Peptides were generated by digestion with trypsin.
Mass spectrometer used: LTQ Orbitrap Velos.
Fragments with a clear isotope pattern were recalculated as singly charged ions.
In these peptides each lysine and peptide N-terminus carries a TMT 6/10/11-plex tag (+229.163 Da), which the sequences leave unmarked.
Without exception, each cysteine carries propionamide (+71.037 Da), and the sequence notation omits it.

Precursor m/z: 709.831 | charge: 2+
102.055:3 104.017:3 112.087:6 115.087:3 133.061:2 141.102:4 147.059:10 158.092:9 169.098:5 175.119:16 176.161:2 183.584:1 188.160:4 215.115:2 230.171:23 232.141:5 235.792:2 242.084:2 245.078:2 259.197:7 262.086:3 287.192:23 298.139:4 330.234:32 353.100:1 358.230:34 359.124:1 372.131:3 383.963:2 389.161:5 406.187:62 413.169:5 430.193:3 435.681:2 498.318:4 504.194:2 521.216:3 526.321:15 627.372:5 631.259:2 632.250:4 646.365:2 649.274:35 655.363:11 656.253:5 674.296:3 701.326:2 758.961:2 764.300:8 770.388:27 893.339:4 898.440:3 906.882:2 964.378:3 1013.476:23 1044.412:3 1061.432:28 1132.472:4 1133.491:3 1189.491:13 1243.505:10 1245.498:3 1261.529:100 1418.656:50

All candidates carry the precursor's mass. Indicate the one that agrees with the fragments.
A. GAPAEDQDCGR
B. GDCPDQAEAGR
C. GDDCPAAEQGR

GAPAEDQDCGR, labeled A. In terms of matched b and y ions, the counts are 16 for A, 4 for B and 4 for C.

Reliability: secure
Peak identities:
406.187,y3+
1418.656,p+
649.274,y5+
358.230,b2+
330.234,a2+
1061.432,y9+
770.388,b6+
230.171,tag ion
1013.476,b8+
287.192,b1+
175.119,y1+
526.321,b4+
655.363,b5+
158.092,y1-NH3+
764.300,y6+
259.197,a1+
112.087,imm(R-NH3)
389.161,y3-NH3+
232.141,y2+
627.372,a5+
656.253,int. PAEDQD
169.098,int. AP
413.169,int. PAED
1132.472,y10+
298.139,int. PAE
141.102,int. AP-CO
893.339,y7+
632.250,y5-NH3+
521.216,y4+
964.378,y8+
102.055,imm(E)
1044.412,y9-NH3+
631.259,y5-H2O+
215.115,y2-NH3+
245.078,int. ED